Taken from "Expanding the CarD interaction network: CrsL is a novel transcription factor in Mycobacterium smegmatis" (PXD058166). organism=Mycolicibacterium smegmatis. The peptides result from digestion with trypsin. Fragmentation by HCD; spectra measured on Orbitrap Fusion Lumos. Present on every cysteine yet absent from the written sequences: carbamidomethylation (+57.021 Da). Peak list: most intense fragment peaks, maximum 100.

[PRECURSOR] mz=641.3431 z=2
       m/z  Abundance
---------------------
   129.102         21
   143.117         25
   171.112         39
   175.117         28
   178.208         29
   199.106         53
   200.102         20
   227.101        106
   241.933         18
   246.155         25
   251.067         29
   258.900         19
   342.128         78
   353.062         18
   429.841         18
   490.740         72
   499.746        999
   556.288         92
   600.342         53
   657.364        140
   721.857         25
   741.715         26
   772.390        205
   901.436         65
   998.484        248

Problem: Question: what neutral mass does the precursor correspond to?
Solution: The m/z less the proton mass (1.00728), all multiplied by 2, is 1280.672 Da.

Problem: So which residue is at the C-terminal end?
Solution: Arginine, i.e. R.

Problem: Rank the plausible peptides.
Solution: LGLPEDGPGSIAR
Certainty: 99%

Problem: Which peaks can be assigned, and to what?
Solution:
y1 175.117
y2 246.155
y6 600.342
y7 657.364
y8 772.390
y9 901.436
y10 998.484
y10++ 499.746
y11++ 556.288
b2 171.112
y10-H2O++ 490.740
a2 143.117
internal PE-CO 199.106
internal PE 227.101
internal PED 342.128

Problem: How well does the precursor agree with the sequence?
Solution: The calculated m/z equals 641.3435; accordingly, the error equals -0.6 ppm.